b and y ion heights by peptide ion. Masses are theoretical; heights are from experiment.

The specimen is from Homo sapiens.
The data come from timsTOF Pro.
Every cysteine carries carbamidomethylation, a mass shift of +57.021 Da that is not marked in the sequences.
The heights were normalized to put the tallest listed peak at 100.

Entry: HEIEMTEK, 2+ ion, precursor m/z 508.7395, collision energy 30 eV
267.109: 46.48 (b2);
377.203: 64.89 (y3);
380.193: 50.00 (b3);
509.235: 100.00 (b4);
637.286: 23.68 (y5);
640.276: 30.71 (b5);
741.324: 22.36 (b6);
750.370: 56.59 (y6);
879.413: 28.52 (y7)

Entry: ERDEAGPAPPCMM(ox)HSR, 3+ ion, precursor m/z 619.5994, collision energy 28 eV
516.215: 64.31 (y8++);
590.756: 91.65 (b11++);
658.279: 100.00 (b6);
826.369: 77.39 (b8);
934.369: 28.56 (y7);
1031.422: 33.33 (y8);
1102.459: 21.42 (y9)

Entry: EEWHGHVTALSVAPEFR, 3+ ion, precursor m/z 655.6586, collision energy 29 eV
548.283: 100.00 (y4);
619.320: 75.00 (y5);
639.252: 52.29 (b5);
718.388: 58.35 (y6);
776.311: 46.97 (b6);
805.420: 40.16 (y7);
918.504: 61.38 (y8);
1047.464: 38.65 (b9);
1090.589: 59.08 (y10);
1160.548: 31.81 (b10)

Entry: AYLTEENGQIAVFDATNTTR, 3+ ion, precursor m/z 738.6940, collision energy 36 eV
348.192: 57.03 (b3);
463.222: 79.25 (y8++);
491.257: 54.83 (y4);
578.282: 80.76 (b5);
592.305: 42.97 (y5);
604.817: 30.37 (y11++);
663.342: 84.42 (y6);
778.369: 82.96 (y7);
818.900: 67.43 (y15++);
878.389: 38.53 (b8);
925.437: 94.82 (y8);
1006.448: 48.14 (b9);
1024.506: 62.94 (y9);
1095.543: 100.00 (y10);
1119.532: 24.44 (b10);
1190.569: 37.04 (b11);
1208.627: 68.90 (y11);
1336.686: 62.94 (y12)

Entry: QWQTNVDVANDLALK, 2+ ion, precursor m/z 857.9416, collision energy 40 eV
315.145: 68.21 (b2);
443.204: 82.23 (b3);
559.345: 79.44 (y5);
673.388: 68.21 (y6);
744.425: 82.23 (y7);
757.363: 76.61 (b6);
843.493: 100.00 (y8);
872.390: 51.42 (b7);
958.520: 80.37 (y9);
1042.495: 21.50 (b9);
1057.589: 88.77 (y10);
1171.632: 81.30 (y11);
1272.679: 67.29 (y12);
1400.738: 32.71 (y13)

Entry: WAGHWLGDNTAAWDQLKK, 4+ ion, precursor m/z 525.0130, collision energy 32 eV
275.208: 45.63 (y2);
388.292: 28.64 (y3);
444.751: 61.18 (y7++);
452.204: 60.21 (b4);
462.212: 57.28 (b8++);
516.350: 40.28 (y4);
569.757: 100.00 (b10++);
631.377: 42.72 (y5);
638.283: 33.01 (b5);
751.367: 28.15 (b6);
791.347: 83.01 (b14++);
808.389: 23.79 (b7);
817.457: 22.33 (y6);
888.494: 64.06 (y7);
923.416: 24.27 (b8);
959.531: 26.22 (y8);
1037.459: 16.99 (b9);
1346.670: 25.73 (y12)

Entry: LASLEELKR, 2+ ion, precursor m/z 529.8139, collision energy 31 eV
416.298: 62.35 (y3);
545.341: 100.00 (y4);
674.383: 63.62 (y5);
787.467: 72.07 (y6);
874.499: 78.56 (y7);
945.536: 63.62 (y8)

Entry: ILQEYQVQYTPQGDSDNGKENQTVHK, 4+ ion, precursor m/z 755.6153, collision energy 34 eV
383.240: 69.58 (y3);
484.277: 52.69 (b4);
612.346: 56.74 (y5);
647.340: 56.74 (b5);
726.389: 24.33 (y6);
764.853: 92.58 (y14++);
775.398: 35.13 (b6);
874.467: 50.68 (b7);
877.409: 100.00 (y16++);
927.932: 48.66 (y17++);
1002.525: 52.69 (b8);
1009.464: 66.89 (y18++);
1165.589: 52.05 (b9)

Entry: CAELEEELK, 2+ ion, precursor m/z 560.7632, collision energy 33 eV
232.075: 27.51 (b2);
260.197: 19.24 (y2);
361.118: 39.60 (b3);
389.239: 22.60 (y3);
474.202: 22.81 (b4);
518.282: 37.82 (y4);
603.244: 18.57 (b5);
647.325: 62.84 (y5);
732.287: 13.20 (b6);
760.409: 59.72 (y6);
861.329: 14.54 (b7);
889.451: 100.00 (y7);
960.488: 71.39 (y8);
974.414: 13.65 (b8)

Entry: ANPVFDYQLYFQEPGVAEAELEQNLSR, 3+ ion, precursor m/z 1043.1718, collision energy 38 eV
489.278: 50.34 (y4);
617.337: 56.93 (y5);
746.379: 36.50 (y6);
756.886: 73.00 (y14++);
807.367: 32.84 (b7);
859.463: 100.00 (y7);
935.426: 79.54 (b8);
988.506: 68.60 (y8);
1048.510: 40.87 (b9);
1097.045: 57.67 (y19++);
1161.074: 16.06 (y20++);
1188.585: 61.33 (y10);
1242.606: 55.47 (y21++);
1259.623: 36.50 (y11);
1358.642: 62.06 (b11)

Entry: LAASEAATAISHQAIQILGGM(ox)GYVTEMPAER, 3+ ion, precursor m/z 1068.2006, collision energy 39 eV
472.240: 65.14 (b5);
472.251: 70.46 (y4);
715.362: 44.70 (b8);
782.410: 50.78 (b16++);
833.382: 59.86 (y7);
838.952: 43.19 (b17++);
895.494: 46.22 (b18++);
924.005: 62.89 (b19++);
932.451: 47.73 (y8);
1026.033: 76.51 (b21++);
1185.610: 100.00 (b24++);
1300.655: 68.16 (b26++);
1413.614: 67.43 (y13);
1435.754: 39.40 (b15)

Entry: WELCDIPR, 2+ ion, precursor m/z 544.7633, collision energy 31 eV
272.172: 29.39 (y2);
385.256: 61.47 (y3);
500.283: 68.31 (y4);
660.313: 100.00 (y5);
773.397: 42.75 (y6);
902.440: 29.76 (y7)

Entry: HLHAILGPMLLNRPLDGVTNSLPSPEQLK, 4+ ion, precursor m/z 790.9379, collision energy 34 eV
572.330: 35.21 (b5);
614.351: 36.87 (y5);
685.370: 100.00 (y13++);
701.383: 48.61 (y6);
742.436: 43.02 (b7);
798.436: 69.29 (y7);
799.425: 38.55 (y15++);
970.529: 45.24 (b9);
974.551: 53.08 (b18++);
998.552: 49.17 (y9);
1025.075: 57.52 (b19++);
1083.613: 32.40 (b10);
1125.612: 22.90 (b21++)